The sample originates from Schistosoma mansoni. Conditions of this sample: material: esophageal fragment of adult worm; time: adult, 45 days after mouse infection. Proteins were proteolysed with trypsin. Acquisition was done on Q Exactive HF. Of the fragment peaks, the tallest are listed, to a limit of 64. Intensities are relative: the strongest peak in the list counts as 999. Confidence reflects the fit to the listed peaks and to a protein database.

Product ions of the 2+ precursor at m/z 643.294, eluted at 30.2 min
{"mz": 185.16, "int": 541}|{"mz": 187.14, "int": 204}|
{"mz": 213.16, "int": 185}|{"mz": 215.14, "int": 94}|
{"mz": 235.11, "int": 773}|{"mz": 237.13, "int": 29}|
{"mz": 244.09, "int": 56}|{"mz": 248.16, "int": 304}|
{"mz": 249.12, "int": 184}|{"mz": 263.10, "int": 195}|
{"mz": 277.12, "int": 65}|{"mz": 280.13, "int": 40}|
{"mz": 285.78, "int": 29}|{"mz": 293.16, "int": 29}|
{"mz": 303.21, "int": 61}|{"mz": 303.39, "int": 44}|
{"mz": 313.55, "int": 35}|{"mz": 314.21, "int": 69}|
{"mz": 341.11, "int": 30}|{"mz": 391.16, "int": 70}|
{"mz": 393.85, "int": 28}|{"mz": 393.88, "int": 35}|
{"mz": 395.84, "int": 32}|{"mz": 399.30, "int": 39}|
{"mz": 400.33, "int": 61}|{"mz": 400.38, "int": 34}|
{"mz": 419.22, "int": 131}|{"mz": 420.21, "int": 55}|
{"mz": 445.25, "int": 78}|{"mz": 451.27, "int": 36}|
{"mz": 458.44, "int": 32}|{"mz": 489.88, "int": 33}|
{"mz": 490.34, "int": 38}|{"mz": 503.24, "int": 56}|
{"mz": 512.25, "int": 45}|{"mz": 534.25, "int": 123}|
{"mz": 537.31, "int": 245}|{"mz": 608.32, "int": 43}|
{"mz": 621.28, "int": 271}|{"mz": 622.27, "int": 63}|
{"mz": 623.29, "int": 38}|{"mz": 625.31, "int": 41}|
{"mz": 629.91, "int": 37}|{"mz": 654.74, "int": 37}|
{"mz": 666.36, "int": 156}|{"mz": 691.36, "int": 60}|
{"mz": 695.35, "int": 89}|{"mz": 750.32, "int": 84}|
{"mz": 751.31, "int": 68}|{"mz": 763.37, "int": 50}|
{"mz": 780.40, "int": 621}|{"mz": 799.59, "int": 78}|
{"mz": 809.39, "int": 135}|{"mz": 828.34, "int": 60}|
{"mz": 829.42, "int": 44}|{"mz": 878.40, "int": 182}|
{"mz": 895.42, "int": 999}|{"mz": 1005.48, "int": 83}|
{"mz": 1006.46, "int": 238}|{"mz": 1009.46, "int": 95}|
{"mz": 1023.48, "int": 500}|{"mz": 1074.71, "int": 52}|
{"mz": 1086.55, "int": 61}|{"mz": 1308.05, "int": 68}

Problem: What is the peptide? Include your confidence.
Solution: DFQDNESFKR (99%)

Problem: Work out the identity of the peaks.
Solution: 235.11 is a2, 244.09 is internal QD, 263.10 is b2, 303.21 is y2, 391.16 is b3, 503.24 is y8-H2O²⁺, 512.25 is y8²⁺, 537.31 is y4, 666.36 is y5, 763.37 is y6-NH3, 780.40 is y6, 878.40 is y7-NH3, 895.42 is y7, 1005.48 is y8-H2O, 1006.46 is y8-NH3, 1023.48 is y8

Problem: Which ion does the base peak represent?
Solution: The ion observed at m/z 895.42 is y7. It represents the last 7 residues (DNESFKR), charge 1+.